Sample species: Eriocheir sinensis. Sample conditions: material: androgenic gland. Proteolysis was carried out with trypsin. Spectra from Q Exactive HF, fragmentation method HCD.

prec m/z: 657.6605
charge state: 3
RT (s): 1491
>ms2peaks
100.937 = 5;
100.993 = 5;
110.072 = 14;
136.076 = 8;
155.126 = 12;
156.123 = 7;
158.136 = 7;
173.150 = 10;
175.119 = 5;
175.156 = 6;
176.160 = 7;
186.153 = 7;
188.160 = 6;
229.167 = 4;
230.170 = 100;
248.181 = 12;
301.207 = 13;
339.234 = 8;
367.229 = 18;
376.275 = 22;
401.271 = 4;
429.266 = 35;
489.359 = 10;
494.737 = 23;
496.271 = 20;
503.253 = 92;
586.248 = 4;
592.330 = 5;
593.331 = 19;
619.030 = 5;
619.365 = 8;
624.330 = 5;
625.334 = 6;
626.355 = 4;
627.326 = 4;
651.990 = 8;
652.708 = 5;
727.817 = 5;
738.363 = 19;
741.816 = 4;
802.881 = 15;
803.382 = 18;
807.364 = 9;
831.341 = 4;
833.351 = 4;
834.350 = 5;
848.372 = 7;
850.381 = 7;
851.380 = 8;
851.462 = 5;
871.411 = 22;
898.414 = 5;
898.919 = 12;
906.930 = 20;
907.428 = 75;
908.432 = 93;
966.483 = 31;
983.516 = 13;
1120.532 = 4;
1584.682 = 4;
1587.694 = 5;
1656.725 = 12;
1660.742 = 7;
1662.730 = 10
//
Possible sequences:
- (+229.16)-HEQNIDC(+57.02)GGGYLK(+229.16) and a sodium ion in place of a proton (+21.982 Da), position not fixed by the fragments (90%)
Source protein: Calreticulin (A0A193DUV8) | Position in protein: 97-109 | Precursor neutral mass: 1969.960 Da
Ions assigned: 110.07 -> imm. H, 136.08 -> imm. Y, 230.17 -> intact tag, 339.23 -> a1, 367.23 -> b1, 376.28 -> y1, 489.36 -> y2, 494.74 -> b6++, 496.27 -> b2, 624.33 -> b3, 651.99 -> precursor-NH3+++, 741.82 -> b11++, 802.88 -> y12++, 803.38 -> y12++ M+1, 851.46 -> b5, 966.48 -> y7-NH3, 983.52 -> y7, 1120.53 -> y8